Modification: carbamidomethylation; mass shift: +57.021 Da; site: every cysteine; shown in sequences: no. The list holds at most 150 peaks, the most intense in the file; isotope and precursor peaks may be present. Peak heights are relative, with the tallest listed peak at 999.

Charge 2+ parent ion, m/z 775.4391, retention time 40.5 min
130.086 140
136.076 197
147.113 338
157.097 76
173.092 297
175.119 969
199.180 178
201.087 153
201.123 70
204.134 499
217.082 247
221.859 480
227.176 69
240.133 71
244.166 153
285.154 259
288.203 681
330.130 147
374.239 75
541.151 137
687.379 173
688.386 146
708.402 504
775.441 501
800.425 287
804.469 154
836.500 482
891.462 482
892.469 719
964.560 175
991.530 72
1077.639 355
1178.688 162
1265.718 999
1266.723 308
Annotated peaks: y1 +R 175.119 | y2 +L 288.203 | y5 +YKE 708.402 | y6 +K 836.500 | y7 +Q 964.560 | y8 +L 1077.639 | y9 +T 1178.688 | y10 +S 1265.718 | b2 +GV 157.097 | b3 +Q 285.154 | parent^2+ 775.441 | immonium Y 136.076 | y10 isotope 1266.723
Shortlist:
1. GVQSTLQKYKELR (0.99)
Formula: C68H116N20O21 | Mass error: +0.8 ppm | Share of listed intensity explained: 53% | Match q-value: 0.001 | Observed mass: 1548.864 Da | Residues the ladder does not order: G1-V2, Y9-E11

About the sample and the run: Protein cleavage by trypsin. Instrument | Q Exactive.